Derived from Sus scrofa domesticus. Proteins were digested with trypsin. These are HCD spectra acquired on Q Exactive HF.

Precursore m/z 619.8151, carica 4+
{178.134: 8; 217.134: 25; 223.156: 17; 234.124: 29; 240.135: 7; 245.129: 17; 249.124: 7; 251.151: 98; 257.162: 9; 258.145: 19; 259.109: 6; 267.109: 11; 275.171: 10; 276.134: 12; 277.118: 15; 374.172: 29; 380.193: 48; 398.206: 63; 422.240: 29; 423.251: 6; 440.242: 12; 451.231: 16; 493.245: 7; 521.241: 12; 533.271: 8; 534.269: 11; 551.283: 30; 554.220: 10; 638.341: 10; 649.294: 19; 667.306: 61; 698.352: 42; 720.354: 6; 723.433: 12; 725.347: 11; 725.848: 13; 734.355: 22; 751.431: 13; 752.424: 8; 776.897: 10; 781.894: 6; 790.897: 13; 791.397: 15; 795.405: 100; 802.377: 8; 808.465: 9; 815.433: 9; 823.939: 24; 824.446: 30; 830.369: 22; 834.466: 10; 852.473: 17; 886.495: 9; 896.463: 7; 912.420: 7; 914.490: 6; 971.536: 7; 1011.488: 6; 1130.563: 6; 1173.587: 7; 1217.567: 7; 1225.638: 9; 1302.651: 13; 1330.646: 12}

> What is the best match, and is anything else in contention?
1. LHEATDYPWRPTLTPFEFQK (secure, 99%)

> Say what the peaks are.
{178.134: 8 ?; 217.134: 25 internal-PF-CO; 223.156: 17 a2; 234.124: 29 ?; 240.135: 7 ?; 245.129: 17 internal-PF; 249.124: 7 internal-FE-CO; 251.151: 98 b2; 257.162: 9 y2-H2O; 258.145: 19 y2-NH3; 259.109: 6 internal-FE-H2O; 267.109: 11 internal-HE; 275.171: 10 y2; 276.134: 12 internal-FQ; 277.118: 15 internal-FE; 374.172: 29 internal-PFE; 380.193: 48 b3; 398.206: 63 y6^2; 422.240: 29 y3; 423.251: 6 ?; 440.242: 12 internal-PWR; 451.231: 16 b4; 493.245: 7 ?; 521.241: 12 internal-PFEF; 533.271: 8 y4-H2O; 534.269: 11 b5-H2O; 551.283: 30 y4; 554.220: 10 ?; 638.341: 10 internal-PWRPT; 649.294: 19 b6-H2O; 667.306: 61 b6; 698.352: 42 y5; 720.354: 6 ?; 723.433: 12 ?; 725.347: 11 b12-H2O^2; 725.848: 13 b12-NH3^2; 734.355: 22 b12^2; 751.431: 13 internal-PWRPTL; 752.424: 8 ?; 776.897: 10 ?; 781.894: 6 b13-H2O^2; 790.897: 13 b13^2; 791.397: 15 b13^2 M+1; 795.405: 100 y6; 802.377: 8 a7; 808.465: 9 ?; 815.433: 9 y13-NH3^2; 823.939: 24 y13^2; 824.446: 30 y13^2 M+1; 830.369: 22 b7; 834.466: 10 ?; 852.473: 17 ?; 886.495: 9 ?; 896.463: 7 ?; 912.420: 7 ?; 914.490: 6 ?; 971.536: 7 ?; 1011.488: 6 ?; 1130.563: 6 ?; 1173.587: 7 ?; 1217.567: 7 ?; 1225.638: 9 ?; 1302.651: 13 ?; 1330.646: 12 ?}